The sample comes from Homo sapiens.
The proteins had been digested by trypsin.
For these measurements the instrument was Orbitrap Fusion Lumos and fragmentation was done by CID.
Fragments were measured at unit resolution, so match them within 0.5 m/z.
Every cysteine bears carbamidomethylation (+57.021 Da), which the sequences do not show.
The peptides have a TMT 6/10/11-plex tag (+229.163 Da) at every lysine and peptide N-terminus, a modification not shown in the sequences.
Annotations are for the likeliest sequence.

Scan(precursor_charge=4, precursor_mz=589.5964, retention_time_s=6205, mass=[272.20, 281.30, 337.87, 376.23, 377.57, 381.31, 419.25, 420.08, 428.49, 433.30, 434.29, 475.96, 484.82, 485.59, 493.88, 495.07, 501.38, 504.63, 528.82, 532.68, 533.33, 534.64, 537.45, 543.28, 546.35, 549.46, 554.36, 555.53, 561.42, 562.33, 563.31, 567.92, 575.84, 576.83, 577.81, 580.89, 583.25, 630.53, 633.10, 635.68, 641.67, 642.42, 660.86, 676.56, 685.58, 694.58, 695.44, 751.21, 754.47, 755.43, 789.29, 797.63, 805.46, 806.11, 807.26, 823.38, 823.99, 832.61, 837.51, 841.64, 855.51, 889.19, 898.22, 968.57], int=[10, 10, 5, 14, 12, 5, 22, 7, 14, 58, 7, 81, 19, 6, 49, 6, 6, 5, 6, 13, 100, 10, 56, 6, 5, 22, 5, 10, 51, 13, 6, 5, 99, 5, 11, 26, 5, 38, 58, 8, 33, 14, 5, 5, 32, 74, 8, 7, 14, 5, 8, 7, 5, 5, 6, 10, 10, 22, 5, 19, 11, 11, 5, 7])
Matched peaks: 281.30 y3++, 337.87 y4++, 376.23 y1, 381.31 y5++, 433.30 y2, 434.29 y2 isotope, 484.82 b8++ or y7-H2O++, 493.88 y7++, 537.45 y8++, 561.42 y3, 562.33 y3 isotope, 577.81 y9-H2O++, 630.53 y10++, 633.10 b11-H2O++, 641.67 b11++, 685.58 b12++, 694.58 y11++, 754.47 b6, 755.43 b6 isotope, 832.61 b15-H2O++, 837.51 b7-H2O, 841.64 b15++, 855.51 b7, 889.19 b16-H2O++
Peptide candidates:
1. SVPAGLTLQSVSPQSLQGK (99%)
PTMs: only the fixed ones
Molecular formula: C98[13C]8H181N25[15N]2O32
Share of listed intensity explained: 51%
Backbone bonds with an ion: 11 of 18
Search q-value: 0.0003
Protein match: Pleckstrin homology domain-containing family A member 5 (PLEKHA5, Q9HAU0)
Measured neutral mass: 2354.356 Da